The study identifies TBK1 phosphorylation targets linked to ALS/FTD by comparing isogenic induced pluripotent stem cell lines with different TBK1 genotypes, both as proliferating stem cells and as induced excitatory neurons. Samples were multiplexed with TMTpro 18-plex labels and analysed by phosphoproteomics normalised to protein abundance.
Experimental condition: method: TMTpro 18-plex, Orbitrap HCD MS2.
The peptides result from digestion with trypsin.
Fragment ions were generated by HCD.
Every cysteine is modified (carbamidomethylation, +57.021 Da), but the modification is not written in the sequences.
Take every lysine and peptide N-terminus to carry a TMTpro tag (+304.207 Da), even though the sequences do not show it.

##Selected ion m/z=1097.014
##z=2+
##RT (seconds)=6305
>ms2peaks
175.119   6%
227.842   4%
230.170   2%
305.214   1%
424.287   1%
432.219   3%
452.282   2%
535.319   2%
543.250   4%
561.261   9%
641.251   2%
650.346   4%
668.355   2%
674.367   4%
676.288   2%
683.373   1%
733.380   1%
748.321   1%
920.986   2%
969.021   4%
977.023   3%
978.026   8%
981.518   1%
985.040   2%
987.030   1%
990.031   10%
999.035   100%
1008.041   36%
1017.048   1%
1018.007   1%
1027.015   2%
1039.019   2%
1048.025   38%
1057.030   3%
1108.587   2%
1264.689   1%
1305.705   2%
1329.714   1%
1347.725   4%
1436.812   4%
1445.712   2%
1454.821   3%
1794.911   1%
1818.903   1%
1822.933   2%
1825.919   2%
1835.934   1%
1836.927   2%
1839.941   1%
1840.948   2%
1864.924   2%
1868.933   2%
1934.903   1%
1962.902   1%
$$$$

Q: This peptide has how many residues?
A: 11 residues long.

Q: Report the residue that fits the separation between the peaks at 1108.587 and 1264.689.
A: gap=156.102; residue=arginine (R); residue mass=156.101

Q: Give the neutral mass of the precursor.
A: (m/z − 1.00728) × 2 = 2192.013 Da.

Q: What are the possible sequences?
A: FT[+79.9663]DT[+79.9663]RKDEQER
ID confidence: secure, 99%

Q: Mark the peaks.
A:
1048.025,precursor-H3PO4^2
561.261,y4
175.119,y1
674.367,y8-H3PO4^2
650.346,b3-H3PO4
543.250,y4-H2O
1347.725,y8-H3PO4
432.219,y3
1108.587,y6
452.282,b1
535.319,b2-H3PO4
676.288,y5
1445.712,y8
748.321,b3
305.214,tag ion
424.287,a1
1264.689,y7

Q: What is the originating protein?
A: Elongation factor 2 (EEF2, P13639), residues 56 to 66.